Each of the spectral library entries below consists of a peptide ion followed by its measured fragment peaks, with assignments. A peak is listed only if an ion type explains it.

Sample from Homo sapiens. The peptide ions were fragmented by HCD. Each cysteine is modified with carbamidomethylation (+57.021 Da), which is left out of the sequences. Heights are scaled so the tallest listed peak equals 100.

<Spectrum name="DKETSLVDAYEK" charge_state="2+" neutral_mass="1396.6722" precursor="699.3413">
<mz_array>129.102 130.086 136.075 147.113 185.165 201.123 213.159 226.117 244.129 258.146 276.154 373.171 439.217 510.252 625.282 641.821 724.348 837.427 906.462 924.459 1025.516 1136.550 1154.561</mz_array>
<intensity_array>100 21 41 38 94 15 28 34 26 28 21 31 25 59 62 29 46 19 42 40 77 24 73</intensity_array>
<assignment>"y1-H2O" "y1-NH3" "immonium Y" "y1" "internal LV-CO" "internal SL" "internal LV" "b2-H2O" "b2" "y2-H2O" "y2" "b3" "y3" "y4" "y5" "y11++" "y6" "y7" "y8-H2O" "y8" "y9" "y10-H2O" "y10"</assignment>
</Spectrum>
Match probability: 0.99

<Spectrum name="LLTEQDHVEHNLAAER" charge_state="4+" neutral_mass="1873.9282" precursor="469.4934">
<mz_array>110.072 175.120 187.146 199.182 203.104 209.141 213.089 215.141 227.177 231.099 237.137 253.094 304.164 375.201 446.239 559.325 588.298 656.338 673.368 701.338 810.427 939.468 1038.541</mz_array>
<intensity_array>43 52 7 100 41 12 8 6 16 22 13 11 8 36 88 45 11 6 46 11 20 33 13</intensity_array>
<assignment>"immonium H" "y1" "internal LT-CO" "a2" "internal TE-CO" "internal HV-CO" "internal TE-H2O" "internal LT" "b2" "internal TE" "internal HV" "internal DH" "y2" "y3" "y4" "y5" "y10++" "y6-NH3" "y6" "y12-NH3++" "y7" "y8" "y9"</assignment>
</Spectrum>
Match probability: 0.99